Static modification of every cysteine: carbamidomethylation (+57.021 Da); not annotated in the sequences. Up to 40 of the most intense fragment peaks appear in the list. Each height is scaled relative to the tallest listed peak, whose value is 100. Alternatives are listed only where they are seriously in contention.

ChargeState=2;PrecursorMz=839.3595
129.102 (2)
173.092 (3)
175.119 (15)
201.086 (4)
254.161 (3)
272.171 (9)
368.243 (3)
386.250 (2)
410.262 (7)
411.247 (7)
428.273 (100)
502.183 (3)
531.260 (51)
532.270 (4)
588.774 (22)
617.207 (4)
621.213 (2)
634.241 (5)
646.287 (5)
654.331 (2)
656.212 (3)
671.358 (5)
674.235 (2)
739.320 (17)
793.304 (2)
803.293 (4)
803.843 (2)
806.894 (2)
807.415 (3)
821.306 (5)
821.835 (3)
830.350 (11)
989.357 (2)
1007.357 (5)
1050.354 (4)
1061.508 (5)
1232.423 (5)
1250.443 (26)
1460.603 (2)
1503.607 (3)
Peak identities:
173.092  a2
175.119  y1
201.086  b2
254.161  PR internal
410.262  y3-H2O
411.247  y3-NH3
428.273  y3
502.183  b5
531.260  y10++
588.774  y11++
617.207  b6
646.287  y12++
654.331  y6-NH3
656.212  b7-H2O
671.358  y6
674.235  b7
739.320  y14++
793.304  a8
803.293  b8-H2O
803.843  y15++
821.306  b8
830.350  p-H2O++
989.357  b10-H2O
1007.357  b10
1061.508  y10
1232.423  b13-H2O
1250.443  b13
1460.603  y14-NH3
1503.607  b15
Best hit: AEGEDDGFGEAGDPRR (confidence 99%)
Modifications: none
Calculated monoisotopic mass: 1676.7027 Da
Matched intensity: 89%
Measured neutral mass: 1676.704 Da
Order not fixed by the main ion series: G3-E4, G9-E10, A11-D13, P14-R15

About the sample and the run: The sample: run type: standard. These are HCD spectra. Sample: chemically synthesised peptides.